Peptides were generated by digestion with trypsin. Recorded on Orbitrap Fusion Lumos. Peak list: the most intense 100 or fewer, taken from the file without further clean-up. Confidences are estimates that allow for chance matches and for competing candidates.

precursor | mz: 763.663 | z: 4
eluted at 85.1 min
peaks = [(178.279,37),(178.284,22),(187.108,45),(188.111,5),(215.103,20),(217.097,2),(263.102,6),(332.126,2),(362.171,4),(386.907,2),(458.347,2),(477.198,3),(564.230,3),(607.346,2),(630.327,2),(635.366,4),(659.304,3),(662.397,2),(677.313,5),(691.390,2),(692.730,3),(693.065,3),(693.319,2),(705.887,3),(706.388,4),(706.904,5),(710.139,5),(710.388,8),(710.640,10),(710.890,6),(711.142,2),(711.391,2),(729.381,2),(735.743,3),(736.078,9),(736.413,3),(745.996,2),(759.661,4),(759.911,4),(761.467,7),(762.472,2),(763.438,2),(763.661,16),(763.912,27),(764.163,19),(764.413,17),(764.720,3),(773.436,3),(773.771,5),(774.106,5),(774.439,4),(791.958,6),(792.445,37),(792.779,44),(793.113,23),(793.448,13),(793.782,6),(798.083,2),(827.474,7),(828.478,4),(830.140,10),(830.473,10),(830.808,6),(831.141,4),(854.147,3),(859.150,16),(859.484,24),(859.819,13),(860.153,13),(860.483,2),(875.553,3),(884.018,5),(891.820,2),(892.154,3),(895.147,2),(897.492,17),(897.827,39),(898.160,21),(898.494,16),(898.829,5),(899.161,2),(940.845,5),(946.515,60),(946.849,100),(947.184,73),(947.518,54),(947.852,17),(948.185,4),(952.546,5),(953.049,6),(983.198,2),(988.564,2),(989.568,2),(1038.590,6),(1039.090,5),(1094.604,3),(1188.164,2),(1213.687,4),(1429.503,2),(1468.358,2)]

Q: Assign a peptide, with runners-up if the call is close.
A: DVFDSLGLETAHLAGLSLGGSHIVNFLLR (very high, 99%)

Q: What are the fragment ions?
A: {"662.40": "y5", "761.47": "y6", "706.90": "y13^2", "791.96": "y15^2", "827.47": "y16^2", "884.02": "y17^2", "952.55": "y18^2", "635.37": "y18^3", "1038.59": "y20^2", "692.73": "y20^3", "735.74": "y21^3", "773.44": "y22^3", "1188.16": "y23^2", "792.45": "y23^3", "830.14": "y24^3", "859.15": "y25^3", "897.49": "y26^3", "946.52": "y27^3", "710.14": "y27^4", "215.10": "b2", "362.17": "b3", "477.20": "b4", "564.23": "b5", "677.31": "b6", "1094.60": "y21-17^2", "659.30": "b6-18", "187.11": "a2", "763.66": "precursor^4", "263.10": "int. FD", "188.11": "a2 M+1", "693.07": "y20^3 M+1", "710.39": "y27^4 M+1", "710.64": "y27^4 M+2", "710.89": "y27^4 M+3", "762.47": "y6 M+1", "763.91": "precursor^4 M+1", "764.16": "precursor^4 M+2", "764.41": "precursor^4 M+3", "773.77": "y22^3 M+1", "774.11": "y22^3 M+2", "774.44": "y22^3 M+3", "792.78": "y23^3 M+1", "793.11": "y23^3 M+2", "793.45": "y23^3 M+3", "830.47": "y24^3 M+1", "830.81": "y24^3 M+2", "831.14": "y24^3 M+3", "859.48": "y25^3 M+1", "859.82": "y25^3 M+2", "860.15": "y25^3 M+3", "897.83": "y26^3 M+1", "898.16": "y26^3 M+2", "898.49": "y26^3 M+3", "946.85": "y27^3 M+1", "947.18": "y27^3 M+2", "947.52": "y27^3 M+3", "953.05": "y18^2 M+1", "1039.09": "y20^2 M+1"}